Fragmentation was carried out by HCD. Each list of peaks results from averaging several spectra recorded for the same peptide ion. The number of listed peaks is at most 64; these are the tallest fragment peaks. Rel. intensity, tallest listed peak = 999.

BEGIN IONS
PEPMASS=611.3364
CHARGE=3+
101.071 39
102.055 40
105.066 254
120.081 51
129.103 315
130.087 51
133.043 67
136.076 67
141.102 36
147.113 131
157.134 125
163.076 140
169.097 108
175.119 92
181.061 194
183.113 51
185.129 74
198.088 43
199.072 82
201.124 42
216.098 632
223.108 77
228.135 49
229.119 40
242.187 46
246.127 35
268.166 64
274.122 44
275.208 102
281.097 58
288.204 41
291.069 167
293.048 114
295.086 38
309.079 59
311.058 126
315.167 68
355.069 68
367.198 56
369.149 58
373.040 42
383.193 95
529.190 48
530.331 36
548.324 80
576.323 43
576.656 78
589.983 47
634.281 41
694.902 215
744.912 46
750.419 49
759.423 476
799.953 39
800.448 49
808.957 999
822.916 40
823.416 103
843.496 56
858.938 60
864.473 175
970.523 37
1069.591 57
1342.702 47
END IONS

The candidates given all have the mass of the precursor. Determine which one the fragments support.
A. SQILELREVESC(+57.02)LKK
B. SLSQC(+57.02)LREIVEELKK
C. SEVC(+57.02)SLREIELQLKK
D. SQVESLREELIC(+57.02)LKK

Result: D, SQVESLREELIC(+57.02)LKK. Matching the b and y ions to the spectrum gives 5 for A, 3 for B, 2 for C and 8 for D.

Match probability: 0.99
Assignments:
| m/z | ion |
|---|---|
| 147.113 | y1 |
| 275.208 | y2 |
| 548.324 | y4 |
| 694.902 | y11++ |
| 759.423 | y12++ |
| 808.957 | y13++ |
| 216.098 | b2 |
| 315.167 | b3 |
| 129.103 | y1-H2O |
| 130.087 | y1-NH3 |
| 750.419 | y12-H2O++ |
| 799.953 | y13-H2O++ |
| 864.473 | y14-NH3++ |
| 198.088 | b2-H2O |
| 199.072 | b2-NH3 |
| 183.113 | internal-SL-H2O |
| 201.124 | internal-SL |
| 228.135 | internal-QV |
| 229.119 | internal-VE |
| 242.187 | internal-LK |
| 246.127 | internal-IC(+57.02)-CO |
| 274.122 | internal-IC(+57.02) |
| 101.071 | Imm-Q |
| 102.055 | Imm-E |
| 133.043 | Imm-C(cam) |
| 800.448 | y13-H2O++ iso1 |